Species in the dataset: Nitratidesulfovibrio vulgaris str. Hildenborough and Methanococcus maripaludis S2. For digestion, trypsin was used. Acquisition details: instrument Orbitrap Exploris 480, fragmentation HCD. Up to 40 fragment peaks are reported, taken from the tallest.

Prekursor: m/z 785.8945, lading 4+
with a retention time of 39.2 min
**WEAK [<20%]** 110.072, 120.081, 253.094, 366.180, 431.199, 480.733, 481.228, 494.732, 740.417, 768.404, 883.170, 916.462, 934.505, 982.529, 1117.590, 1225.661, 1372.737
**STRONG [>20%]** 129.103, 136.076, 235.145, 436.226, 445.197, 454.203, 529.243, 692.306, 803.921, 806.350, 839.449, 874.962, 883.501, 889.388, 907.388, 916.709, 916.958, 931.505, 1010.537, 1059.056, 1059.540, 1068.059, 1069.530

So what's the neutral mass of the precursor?
The expression (m/z − 1.00728) × 4 evaluates to 3139.549 Da.

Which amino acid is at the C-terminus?
It is lysine (K).

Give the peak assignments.
436.226  y4
934.505  y9
1225.661  y11 +YK
1372.737  y12 +F
768.404  y13(2+) +Y
803.921  y14(2+) +A
839.449  y15(2+) +A
874.962  y16(2+) +A
931.505  y17(2+) +L
1010.537  y19(2+) +GT
1068.059  y20(2+) +D
1117.590  y21(2+) +V
253.094  b2 +HD
366.180  b3 +I
529.243  b4 +Y
692.306  b5 +Y
806.350  b6 +N
907.388  b7 +T
454.203  b7(2+)
129.103  y1-18
1059.056  y20-18(2+)
1059.540  y20-17(2+)
889.388  b7-18
445.197  b7-18(2+)
494.732  b8-18(2+)
110.072  imm H
120.081  imm F
136.076  imm Y

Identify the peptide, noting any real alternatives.
HDIYYNTVDGTLAAAYFYKDLAAKGMTK
ID confidence: almost certain, 99%
Could also be: none in contention

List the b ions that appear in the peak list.
b2, b3, b4, b5, b6 and b7.

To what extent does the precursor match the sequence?
Error +5.2 ppm vs. calculated m/z 785.8904.